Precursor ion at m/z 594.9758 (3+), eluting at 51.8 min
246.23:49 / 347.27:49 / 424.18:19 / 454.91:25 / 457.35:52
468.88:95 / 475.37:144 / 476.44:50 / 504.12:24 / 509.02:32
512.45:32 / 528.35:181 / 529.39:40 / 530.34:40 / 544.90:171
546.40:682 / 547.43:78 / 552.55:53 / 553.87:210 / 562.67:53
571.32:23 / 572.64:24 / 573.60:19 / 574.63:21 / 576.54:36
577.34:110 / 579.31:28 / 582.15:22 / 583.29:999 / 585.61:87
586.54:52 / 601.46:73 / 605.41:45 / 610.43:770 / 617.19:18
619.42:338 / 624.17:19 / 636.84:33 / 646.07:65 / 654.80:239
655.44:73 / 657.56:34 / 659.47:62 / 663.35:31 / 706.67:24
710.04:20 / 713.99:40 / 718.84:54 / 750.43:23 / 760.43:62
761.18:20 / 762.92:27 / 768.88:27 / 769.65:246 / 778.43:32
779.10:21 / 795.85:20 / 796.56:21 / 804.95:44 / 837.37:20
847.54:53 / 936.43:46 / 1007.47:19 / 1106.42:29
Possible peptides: {"DSQAIHNAVSTIAQTAR": "very high, 99%"}
Formula: C73H123N25O27
Calculated monoisotopic mass: 1781.9020 Da
Explained intensity: 56%
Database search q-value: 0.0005
Precursor neutral mass: 1781.906 Da
Order not fixed by the main ion series: D1-A8
Interpreted peaks:
y2	246.23
y3	347.27
y4-H2O	457.35
b9(2+)	468.88
y4	475.37
y4 iso1	476.44
b10(2+)	512.45
y5-H2O	528.35
y5	546.40
y5 iso1	547.43
b11-H2O(2+)	553.87
b12-H2O(2+)	610.43
b12(2+)	619.42
b13(2+)	654.80
y6	659.47
b15(2+)	769.65
b16(2+)	804.95
b8	837.37
y8	847.54
b9	936.43

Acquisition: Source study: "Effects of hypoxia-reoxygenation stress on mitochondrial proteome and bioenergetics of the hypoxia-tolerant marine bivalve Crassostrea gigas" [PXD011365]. The sample is from Magallana gigas. Recorded for this sample: material: gill mitochondria. Cleaved with trypsin. Fragmentation: CID. Fragment m/z values are accurate only to about 0.5.